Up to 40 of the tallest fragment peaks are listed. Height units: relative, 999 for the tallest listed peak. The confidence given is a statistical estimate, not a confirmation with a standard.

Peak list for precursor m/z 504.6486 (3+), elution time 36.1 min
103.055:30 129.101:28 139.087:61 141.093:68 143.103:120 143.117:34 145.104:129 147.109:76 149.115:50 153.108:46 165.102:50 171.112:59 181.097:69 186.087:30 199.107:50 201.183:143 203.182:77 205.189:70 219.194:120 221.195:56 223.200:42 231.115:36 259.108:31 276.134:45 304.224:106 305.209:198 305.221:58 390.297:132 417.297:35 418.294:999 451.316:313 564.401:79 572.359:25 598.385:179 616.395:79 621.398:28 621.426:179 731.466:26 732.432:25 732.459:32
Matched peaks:
- 451.316: y1
- 564.401: y2
- 621.426: y3
- 418.294: b1
- 616.395: b3
- 731.466: y4-H2O
- 732.459: y4-NH3
- 598.385: b3-H2O
- 390.297: a1
- 143.117: GL-CO internal
- 171.112: GL internal
- 181.097: PT-H2O internal
- 186.087: QG internal
- 199.107: PT internal
- 276.134: FQ internal
Match: [+304.2054]-IPTFQGLK[+304.2054] (near certain, 99%)
Mods: an iTRAQ 8-plex tag on the N-terminus and an iTRAQ 8-plex tag on K8
Elemental formula: C57[13C]14H118N16[15N]2O17
Calculated mass: 1510.9333 Da
Precursor mass error: -6.1 ppm
Intensity explained: 57%
Protein: N-acetylneuraminate lyase (NPL, A0ABI7WEC0)
Observed mass: 1510.924 Da
Order not shown by the fragments: P2-T3, F4-Q5

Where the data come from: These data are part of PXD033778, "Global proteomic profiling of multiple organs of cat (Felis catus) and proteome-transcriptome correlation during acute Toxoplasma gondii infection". Sample: Felis catus. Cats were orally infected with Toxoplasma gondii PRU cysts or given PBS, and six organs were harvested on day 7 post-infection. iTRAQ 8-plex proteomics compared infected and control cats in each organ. Sample details: time: 7 days post-infection. Enzyme: trypsin. Instrument for these spectra: TripleTOF 5600.